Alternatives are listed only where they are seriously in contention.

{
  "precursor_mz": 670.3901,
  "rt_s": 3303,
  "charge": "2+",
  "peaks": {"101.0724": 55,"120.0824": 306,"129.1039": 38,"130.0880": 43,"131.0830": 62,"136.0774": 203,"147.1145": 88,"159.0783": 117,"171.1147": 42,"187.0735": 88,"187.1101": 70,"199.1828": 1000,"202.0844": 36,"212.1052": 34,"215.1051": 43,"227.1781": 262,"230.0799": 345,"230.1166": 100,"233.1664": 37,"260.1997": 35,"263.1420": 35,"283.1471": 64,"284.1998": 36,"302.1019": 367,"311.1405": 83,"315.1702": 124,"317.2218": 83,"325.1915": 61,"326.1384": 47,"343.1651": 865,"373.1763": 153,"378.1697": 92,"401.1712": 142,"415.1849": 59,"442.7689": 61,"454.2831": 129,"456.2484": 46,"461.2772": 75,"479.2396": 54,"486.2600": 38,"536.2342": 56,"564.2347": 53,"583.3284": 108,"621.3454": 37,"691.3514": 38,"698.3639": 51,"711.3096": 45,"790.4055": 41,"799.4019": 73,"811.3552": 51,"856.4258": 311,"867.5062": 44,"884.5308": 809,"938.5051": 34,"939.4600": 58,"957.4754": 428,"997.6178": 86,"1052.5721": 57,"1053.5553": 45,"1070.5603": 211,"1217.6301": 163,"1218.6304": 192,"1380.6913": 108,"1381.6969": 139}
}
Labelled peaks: 129.1039 -> y1-H2O+, 130.0880 -> y1-NH3+, 147.1145 -> y1+, 202.0844 -> a2+, 230.0799 -> b2+, 315.1702 -> a3+, 325.1915 -> internal IPN, 326.1384 -> b3-NH3+, 343.1651 -> b3+, 442.7689 -> y8++, 456.2484 -> b4+, 461.2772 -> y4+, 867.5062 -> y8-NH3+, 884.5308 -> y8+, 997.6178 -> y9+
Best candidate: NDLIPNLVNTVK
Conf.: 0.90
PTMs: none
Observed mass: 1338.766 Da

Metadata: Sample details: material: bacterial cells; medium: meat simulation medium; time: exponential growth phase. Proteins were cut into peptides with trypsin. The measurements used Q Exactive HF-X as the mass spectrometer and HCD for fragmentation.